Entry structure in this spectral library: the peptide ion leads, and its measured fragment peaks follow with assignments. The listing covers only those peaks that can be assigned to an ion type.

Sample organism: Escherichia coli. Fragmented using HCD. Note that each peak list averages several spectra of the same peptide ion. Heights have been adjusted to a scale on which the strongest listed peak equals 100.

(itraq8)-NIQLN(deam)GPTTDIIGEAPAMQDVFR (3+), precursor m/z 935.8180
141.103 24 int AP-CO
169.098 21 int AP
171.114 20 int IG
175.120 39 y1
305.211 21 whole tag
355.164 12 int GEAP
415.185 26 int PTTD
419.254 35 b1
421.259 25 y3
482.241 13 y8^2
532.341 34 b2
660.401 46 b3
773.486 47 b4
795.382 12 y6
888.510 38 b5
945.534 43 b6
963.477 100 y8
1034.515 26 y9
1220.581 54 y11
1333.669 17 y12
1334.671 17 y12 M+1
1359.712 39 b10
1472.794 12 b11
Posterior probability: 0.99